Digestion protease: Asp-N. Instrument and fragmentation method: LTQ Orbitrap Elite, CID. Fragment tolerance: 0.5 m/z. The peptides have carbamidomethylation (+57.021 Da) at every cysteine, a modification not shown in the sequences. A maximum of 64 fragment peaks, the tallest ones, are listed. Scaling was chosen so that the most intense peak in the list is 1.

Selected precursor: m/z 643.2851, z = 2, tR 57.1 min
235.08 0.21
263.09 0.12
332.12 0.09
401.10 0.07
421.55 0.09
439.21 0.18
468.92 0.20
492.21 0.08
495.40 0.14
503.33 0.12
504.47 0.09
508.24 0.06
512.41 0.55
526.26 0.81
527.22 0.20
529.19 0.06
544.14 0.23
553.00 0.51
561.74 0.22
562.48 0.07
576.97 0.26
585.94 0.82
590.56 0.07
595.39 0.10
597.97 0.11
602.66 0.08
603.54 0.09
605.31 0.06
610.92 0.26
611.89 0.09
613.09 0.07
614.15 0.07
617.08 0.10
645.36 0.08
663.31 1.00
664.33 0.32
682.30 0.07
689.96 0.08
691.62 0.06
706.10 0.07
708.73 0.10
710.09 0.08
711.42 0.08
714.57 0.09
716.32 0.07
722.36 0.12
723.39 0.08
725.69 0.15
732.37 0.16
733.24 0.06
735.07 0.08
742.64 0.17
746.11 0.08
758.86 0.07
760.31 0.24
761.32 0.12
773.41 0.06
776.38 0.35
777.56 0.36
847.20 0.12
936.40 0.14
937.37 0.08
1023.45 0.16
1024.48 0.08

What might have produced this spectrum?
DFSCLHSTRY (99%)

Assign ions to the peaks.
439.21	y3
526.26	y4
663.31	y5
776.38	y6
936.40	y7
468.92	y7^2
1023.45	y8
512.41	y8^2
585.94	y9^2
263.09	b2
760.31	b6
847.20	b7
553.00	b9^2
508.24	y4-H2O
645.36	y5-H2O
332.12	b3-H2O
492.21	b4-H2O
605.31	b5-H2O
235.08	a2
527.22	y4 iso1
664.33	y5 iso1
761.32	b6 iso1
937.37	y7 iso1
1024.48	y8 iso1

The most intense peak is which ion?
m/z 663.31 is identified as y5, representing the last 5 residues (HSTRY), charge 1+.